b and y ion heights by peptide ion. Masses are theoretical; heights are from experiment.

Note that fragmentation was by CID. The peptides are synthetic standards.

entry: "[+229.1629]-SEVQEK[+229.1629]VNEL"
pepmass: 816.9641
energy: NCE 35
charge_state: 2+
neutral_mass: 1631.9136
mzs: [317.2022, 446.2448, 545.3132, 580.3398, 629.8740, 673.3718, 686.8954, 751.4167, 802.4144, 831.5137, 960.5563, 1088.6149, 1159.6724, 1187.6833, 1258.7407, 1316.7260]
intensities: [6, 25, 14, 50, 31, 19, 58, 100, 20, 21, 13, 15, 3, 16, 3, 7]
ann: ["b1", "b2", "b3", "b6²⁺", "b7²⁺", "b4", "b8²⁺", "b9²⁺", "b5", "y5", "y6", "y7", "b6", "y8", "b7", "y9"]

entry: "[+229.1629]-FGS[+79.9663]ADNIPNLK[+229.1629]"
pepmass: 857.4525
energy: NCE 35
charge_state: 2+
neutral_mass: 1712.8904
mzs: [376.2757, 377.2386, 434.2601, 489.3598, 601.2584, 603.4027, 672.2955, 700.4555, 787.3225, 813.5396, 901.3654, 927.5825, 1014.4495, 1042.6094, 1113.6465, 1225.5452, 1337.6664, 1338.6293]
intensities: [20, 9, 4, 8, 1, 4, 2, 100, 28, 18, 8, 47, 46, 9, 32, 3, 4, 8]
ann: ["y1", "b1", "b2", "y2", "b3", "y3", "b4", "y4", "b5", "y5", "b6", "y6", "b7", "y7", "y8", "b9", "y10", "b10"]

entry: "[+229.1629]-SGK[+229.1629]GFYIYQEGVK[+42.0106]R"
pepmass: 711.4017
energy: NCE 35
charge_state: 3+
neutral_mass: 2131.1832
mzs: [317.2022, 345.2245, 366.2444, 394.7552, 444.2929, 468.2894, 501.3144, 549.8210, 606.3631, 630.3569, 687.8947, 701.3617, 731.4816, 751.9240, 758.4155, 788.5031, 816.4453, 844.9561, 879.9907, 894.4902, 908.5014, 921.4789, 935.5715, 979.5430, 1034.5629, 1098.6348, 1197.6262, 1211.7189, 1374.7822, 1401.7162]
intensities: [4, 4, 5, 2, 3, 29, 50, 100, 83, 23, 51, 3, 2, 48, 20, 1, 75, 45, 2, 39, 8, 44, 2, 20, 15, 3, 8, 4, 2, 2]
ann: ["b1", "y2", "b3²⁺", "b4²⁺", "y3", "b5²⁺", "y4", "b6²⁺", "b7²⁺", "y5", "b8²⁺", "y11²⁺", "b3", "b9²⁺", "y6", "b4", "b10²⁺", "b11²⁺", "y12²⁺", "b12²⁺", "y13²⁺", "y7", "b5", "b13²⁺", "y8", "b6", "y9", "b7", "b8", "y11"]

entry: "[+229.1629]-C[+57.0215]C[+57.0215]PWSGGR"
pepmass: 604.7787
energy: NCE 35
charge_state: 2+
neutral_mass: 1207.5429
mzs: [175.1190, 188.6006, 232.1404, 289.1619, 330.1666, 376.1939, 390.2009, 410.1819, 550.2315, 562.2732, 647.2842, 659.3260, 819.3566, 833.3636, 920.3956, 977.4171, 1034.4386]
intensities: [5, 2, 2, 7, 1, 24, 56, 2, 100, 17, 10, 97, 80, 97, 67, 24, 43]
ann: ["y1", "y4²⁺", "y2", "y3", "y6²⁺", "y4", "b1", "y7²⁺", "b2", "y5", "b3", "y6", "y7", "b4", "b5", "b6", "b7"]

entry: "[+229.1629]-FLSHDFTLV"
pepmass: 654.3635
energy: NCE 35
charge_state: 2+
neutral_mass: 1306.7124
mzs: [357.7104, 415.2239, 479.2864, 488.7581, 490.3227, 539.2820, 577.3547, 595.8240, 714.4136, 829.4406, 976.5090, 1077.5566]
intensities: [2, 35, 2, 39, 2, 100, 4, 71, 8, 10, 8, 2]
ann: ["b4²⁺", "b5²⁺", "y4", "b6²⁺", "b2", "b7²⁺", "b3", "b8²⁺", "b4", "b5", "b6", "b7"]

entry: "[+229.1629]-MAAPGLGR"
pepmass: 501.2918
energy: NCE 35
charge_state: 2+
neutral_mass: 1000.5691
mzs: [175.1190, 232.1404, 285.6715, 345.2245, 361.2107, 402.2459, 432.2478, 503.2849, 570.3358, 600.3377, 641.3729, 657.3591, 770.4432, 827.4647]
intensities: [17, 3, 2, 2, 45, 4, 100, 7, 25, 3, 75, 41, 40, 35]
ann: ["y1", "y2", "y6²⁺", "y3", "b1", "y4", "b2", "b3", "y6", "b4", "y7", "b5", "b6", "b7"]

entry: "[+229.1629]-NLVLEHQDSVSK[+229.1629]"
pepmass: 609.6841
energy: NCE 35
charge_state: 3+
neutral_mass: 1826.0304
mzs: [344.2131, 376.2757, 446.7505, 457.2972, 463.3078, 468.2792, 515.2800, 532.3085, 556.3656, 562.3762, 579.8013, 589.8220, 633.3380, 636.3433, 649.4082, 669.4497, 682.8722, 685.8775, 726.3882, 742.4196, 764.4351, 798.4922, 892.4937, 935.5512, 1029.5526, 1063.6097]
intensities: [3, 22, 6, 6, 100, 37, 39, 74, 25, 32, 5, 66, 40, 3, 58, 30, 15, 4, 11, 4, 92, 75, 28, 24, 2, 2]
ann: ["b1", "y1", "y6²⁺", "b2", "y2", "b6²⁺", "y7²⁺", "b7²⁺", "b3", "y3", "y8²⁺", "b8²⁺", "b9²⁺", "y9²⁺", "y4", "b4", "b10²⁺", "y10²⁺", "b11²⁺", "y11²⁺", "y5", "b5", "y6", "b6", "y7", "b7"]

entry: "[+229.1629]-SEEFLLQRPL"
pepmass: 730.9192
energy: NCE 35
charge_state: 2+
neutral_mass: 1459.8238
mzs: [229.1547, 317.2022, 385.2558, 443.7791, 446.2448, 513.3143, 572.8217, 575.2874, 616.8455, 626.3984, 665.3718, 722.3558, 739.4825, 835.4399, 886.5509, 948.5240, 1015.5935, 1076.5825, 1144.6361, 1232.6836]
intensities: [6, 6, 4, 5, 13, 14, 3, 24, 100, 18, 48, 29, 7, 42, 25, 30, 16, 15, 9, 7]
ann: ["y2", "b1", "y3", "y7²⁺", "b2", "y4", "y9²⁺", "b3", "b8²⁺", "y5", "b9²⁺", "b4", "y6", "b5", "y7", "b6", "y8", "b7", "y9", "b8"]

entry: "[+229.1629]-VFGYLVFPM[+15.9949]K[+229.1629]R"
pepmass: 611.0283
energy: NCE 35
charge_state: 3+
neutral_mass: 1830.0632
mzs: [696.3918, 751.9232, 809.4759, 908.5443]
intensities: [50, 100, 100, 100]
ann: ["b4", "y10²⁺", "b5", "b6"]

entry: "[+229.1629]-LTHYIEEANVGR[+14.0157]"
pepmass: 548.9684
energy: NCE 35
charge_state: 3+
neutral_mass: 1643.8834
mzs: [189.1346, 230.1373, 246.1561, 291.1841, 330.1772, 343.2543, 345.2245, 372.7157, 394.6985, 429.2578, 444.3019, 451.2405, 459.2674, 493.7791, 530.3045, 532.7722, 558.3004, 581.3608, 593.8189, 601.3016, 650.8404, 651.8255, 659.3471, 700.3746, 728.8853, 744.4242, 788.3897, 857.5082, 901.4738, 1064.5371]
intensities: [7, 7, 8, 37, 4, 8, 9, 100, 1, 60, 12, 8, 31, 86, 93, 23, 35, 87, 19, 3, 18, 7, 54, 14, 12, 51, 99, 8, 38, 3]
ann: ["y1", "y4²⁺", "y2", "b3²⁺", "y6²⁺", "b1", "y3", "b4²⁺", "y7²⁺", "b5²⁺", "b2", "y8²⁺", "y4", "b6²⁺", "y5", "y9²⁺", "b7²⁺", "b3", "b8²⁺", "y10²⁺", "b9²⁺", "y11²⁺", "y6", "b10²⁺", "b11²⁺", "b4", "y7", "b5", "y8", "y9"]

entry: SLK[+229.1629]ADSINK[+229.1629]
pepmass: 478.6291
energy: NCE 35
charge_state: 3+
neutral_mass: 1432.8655
mzs: [188.6415, 201.1234, 245.6630, 279.6943, 302.2050, 315.2128, 345.7210, 372.7263, 376.2757, 403.2345, 416.2423, 438.7531, 490.3187, 529.8058, 558.3813, 603.4027, 617.3820, 629.4184, 673.9240, 690.4348, 744.4453, 805.4617, 831.4774]
intensities: [1, 7, 2, 7, 8, 4, 8, 12, 46, 8, 24, 13, 100, 12, 11, 15, 13, 8, 3, 12, 13, 4, 5]
ann: ["y1²⁺", "b2", "y2²⁺", "b3²⁺", "y3²⁺", "b4²⁺", "y4²⁺", "b5²⁺", "y1", "y5²⁺", "b6²⁺", "y6²⁺", "y2", "b8²⁺", "b3", "y3", "y7²⁺", "b4", "y8²⁺", "y4", "b5", "y5", "b6"]

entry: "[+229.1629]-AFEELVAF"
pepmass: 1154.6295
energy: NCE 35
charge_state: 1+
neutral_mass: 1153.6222
mzs: [448.2757, 577.3184, 706.3609, 819.4450, 918.5134, 989.5505]
intensities: [3, 9, 34, 67, 100, 74]
ann: ["b2", "b3", "b4", "b5", "b6", "b7"]